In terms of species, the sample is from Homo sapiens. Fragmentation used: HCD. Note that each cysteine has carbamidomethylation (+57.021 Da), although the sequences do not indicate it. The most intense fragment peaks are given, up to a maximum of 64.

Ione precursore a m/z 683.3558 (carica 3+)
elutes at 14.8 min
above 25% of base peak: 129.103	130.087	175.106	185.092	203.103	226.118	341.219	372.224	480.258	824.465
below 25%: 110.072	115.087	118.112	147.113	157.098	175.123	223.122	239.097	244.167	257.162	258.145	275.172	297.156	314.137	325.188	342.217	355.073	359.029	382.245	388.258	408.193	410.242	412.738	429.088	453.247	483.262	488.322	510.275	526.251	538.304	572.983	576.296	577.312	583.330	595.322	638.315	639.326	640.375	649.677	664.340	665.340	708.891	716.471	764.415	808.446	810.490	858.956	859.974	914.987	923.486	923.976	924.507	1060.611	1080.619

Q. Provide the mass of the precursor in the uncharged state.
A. 2047.046 Da; that is (m/z − 1.00728) times 3.

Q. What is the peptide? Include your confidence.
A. TTETAQHAQGAKPQVQPQK
Confidence: high, 99%

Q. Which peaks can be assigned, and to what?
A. H immonium = 110.072 | y(1)-H2O = 129.103 | y(1)-NH3 = 130.087 | y(1) = 147.113 | a(2) = 175.106 | b(2)-H2O = 185.092 | b(2) = 203.103 | y(2)-H2O = 257.162 | y(2)-NH3 = 258.145 | y(2) = 275.172 | b(3)-H2O = 314.137 | PQV internal = 325.188 | y(3) = 372.224 | y(7)(2+) = 412.738 | PQVQ internal = 453.247 | y(4)-NH3 = 483.262 | y(18)(3+) = 649.677 | y(13)(2+) = 708.891 | y(14)-NH3(2+) = 764.415 | y(15)(2+) = 808.446 | y(7) = 824.465 | y(16)(2+) = 858.956 | y(17)(2+) = 923.486 | y(10) = 1080.619